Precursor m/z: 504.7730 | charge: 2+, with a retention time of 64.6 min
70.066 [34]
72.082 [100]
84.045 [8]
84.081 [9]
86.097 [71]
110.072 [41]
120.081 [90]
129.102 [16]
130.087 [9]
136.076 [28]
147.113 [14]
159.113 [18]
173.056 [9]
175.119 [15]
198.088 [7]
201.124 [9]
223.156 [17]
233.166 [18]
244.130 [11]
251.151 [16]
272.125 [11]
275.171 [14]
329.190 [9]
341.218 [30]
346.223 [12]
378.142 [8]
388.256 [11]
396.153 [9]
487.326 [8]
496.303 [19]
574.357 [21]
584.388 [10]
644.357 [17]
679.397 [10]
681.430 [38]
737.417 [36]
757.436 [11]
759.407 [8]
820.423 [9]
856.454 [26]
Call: DGVYSVIQK, confident
Mods: none | Theoretical neutral mass: 1007.5288 Da | Mass error: +2.7 ppm | Organism: Mus musculus | Order taken from the database: D1-G2
Peaks accounted for:
147.113  y1
275.171  y2
388.256  y3
487.326  y4
574.357  y5
737.417  y6
173.056  b2
272.125  b3
129.102  y1-18
130.087  y1-17
244.130  a3
341.218  int(VIQ)
72.082  imm. V
84.045  imm. Q-17
84.081  imm. K-17
86.097  imm. L/I
136.076  imm. Y

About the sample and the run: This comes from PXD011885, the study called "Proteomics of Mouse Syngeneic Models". Sample species: Mus musculus. Recorded for this sample: strain: EMT6; tumor type: breast cancer; extract: membrane-enriched fraction. Protein cleavage by trypsin. Instrument: Q Exactive, HCD.